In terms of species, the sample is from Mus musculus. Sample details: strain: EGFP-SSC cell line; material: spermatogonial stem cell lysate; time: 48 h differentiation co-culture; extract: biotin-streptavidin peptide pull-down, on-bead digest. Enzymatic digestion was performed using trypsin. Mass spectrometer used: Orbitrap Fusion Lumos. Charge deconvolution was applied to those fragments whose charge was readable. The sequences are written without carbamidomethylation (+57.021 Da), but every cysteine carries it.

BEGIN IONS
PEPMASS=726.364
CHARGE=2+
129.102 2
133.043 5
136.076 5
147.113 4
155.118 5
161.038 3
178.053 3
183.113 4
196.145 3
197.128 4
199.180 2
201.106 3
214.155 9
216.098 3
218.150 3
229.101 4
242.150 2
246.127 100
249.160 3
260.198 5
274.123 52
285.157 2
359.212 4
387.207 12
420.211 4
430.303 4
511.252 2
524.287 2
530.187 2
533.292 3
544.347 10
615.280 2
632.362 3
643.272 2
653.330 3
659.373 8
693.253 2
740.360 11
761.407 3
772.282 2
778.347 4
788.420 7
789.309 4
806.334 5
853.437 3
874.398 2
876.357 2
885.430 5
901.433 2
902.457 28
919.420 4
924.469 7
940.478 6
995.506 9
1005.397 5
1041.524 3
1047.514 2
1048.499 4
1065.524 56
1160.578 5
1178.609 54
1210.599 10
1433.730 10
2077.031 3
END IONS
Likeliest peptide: CIIYNEDNGIIK [99%]
Chemical formula: C63H102N16O21S
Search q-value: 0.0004
From protein: Large ribosomal subunit protein uL4 (Rpl4, Q9D8E6)
Position in protein: 208-219
Organism: Mus musculus
Precursor neutral mass: 1450.713 Da
Order not shown by the fragments: C1-I2, G9-I10
Marked peaks: 246.127 [a2], 1065.524 [y9], 1178.609 [y10], 274.123 [b2], 902.457 [y8], 387.207 [b3], 544.347 [y5], 659.373 [y6], 788.420 [y7], 133.043 [a1], 136.076 [immonium Y], 1005.397 [b8-NH3], 260.198 [y2], 885.430 [y8-NH3], 147.113 [y1], 430.303 [y4], 359.212 [a3], 1048.499 [y9-NH3], 129.102 [y1-H2O], 1047.514 [y9-H2O], 285.157 [internal NGI]